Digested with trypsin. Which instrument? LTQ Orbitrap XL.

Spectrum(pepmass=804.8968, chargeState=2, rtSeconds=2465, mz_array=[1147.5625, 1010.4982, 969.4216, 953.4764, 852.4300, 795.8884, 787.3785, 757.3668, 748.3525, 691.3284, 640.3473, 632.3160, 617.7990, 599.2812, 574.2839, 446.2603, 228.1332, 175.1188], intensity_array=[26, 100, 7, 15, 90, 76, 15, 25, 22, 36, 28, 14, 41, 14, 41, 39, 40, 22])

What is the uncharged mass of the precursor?
By the relation M = (m/z − 1.00728) × 2, M is 1607.779 Da.

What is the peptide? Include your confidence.
LNFSHGTPDEHKAR
Certainty: 0.99

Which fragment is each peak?
y1+ = 175.1188; b2+ = 228.1332; y10++ = 574.2839; y11++ = 617.7990; y5+ = 640.3473; y12++ = 691.3284; y13++ = 748.3525; b7+ = 757.3668; p-H2O++ = 795.8884; y7+ = 852.4300; y8+ = 953.4764; y9+ = 1010.4982; y10+ = 1147.5625

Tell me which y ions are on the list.
y1, y5, y7, y8, y9, y10, y11, y12 and y13.

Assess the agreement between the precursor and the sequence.
Error in ppm: -0.9 (calculated m/z 804.8975).

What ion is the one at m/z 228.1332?
The peak at m/z 228.1332 is b2+: the first 2 residues (LN), charge 1+.